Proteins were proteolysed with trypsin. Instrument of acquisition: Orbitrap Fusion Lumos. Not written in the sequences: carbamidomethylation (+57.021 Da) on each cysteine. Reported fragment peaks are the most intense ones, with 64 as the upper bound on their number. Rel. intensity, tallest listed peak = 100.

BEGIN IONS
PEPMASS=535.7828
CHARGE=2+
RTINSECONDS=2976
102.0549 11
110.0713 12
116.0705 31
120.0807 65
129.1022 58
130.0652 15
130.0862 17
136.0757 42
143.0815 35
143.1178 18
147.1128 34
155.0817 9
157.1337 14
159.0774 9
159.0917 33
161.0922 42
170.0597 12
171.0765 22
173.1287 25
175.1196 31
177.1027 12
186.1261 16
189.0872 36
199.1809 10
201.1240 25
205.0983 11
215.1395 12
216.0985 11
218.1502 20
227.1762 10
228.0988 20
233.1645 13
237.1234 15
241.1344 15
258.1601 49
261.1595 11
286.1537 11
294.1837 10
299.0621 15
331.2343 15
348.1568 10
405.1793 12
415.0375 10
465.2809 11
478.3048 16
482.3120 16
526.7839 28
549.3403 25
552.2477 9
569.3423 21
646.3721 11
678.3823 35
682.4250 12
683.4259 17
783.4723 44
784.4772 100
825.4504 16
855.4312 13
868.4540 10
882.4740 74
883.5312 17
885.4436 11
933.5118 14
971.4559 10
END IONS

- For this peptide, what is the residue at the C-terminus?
  The residue is lysine (K).

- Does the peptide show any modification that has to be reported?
  Modifications to report: none.

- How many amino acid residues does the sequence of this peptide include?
  10 residues.

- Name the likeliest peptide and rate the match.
  STGFEAFLAK - 0.99

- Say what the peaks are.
  147.1128: y1
218.1502: y2
331.2343: y3
478.3048: y4
549.3403: y5
678.3823: y6
825.4504: y7
882.4740: y8
189.0872: b2
129.1022: y1-H2O
130.0862: y1-NH3
201.1240: y2-NH3
171.0765: b2-H2O
228.0988: b3-H2O
161.0922: a2
348.1568: FEA internal
405.1793: GFEA internal
102.0549: imm(E)
120.0807: imm(F)

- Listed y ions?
  y1, y2, y3, y4, y5, y6, y7 and y8.

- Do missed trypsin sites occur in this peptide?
  No.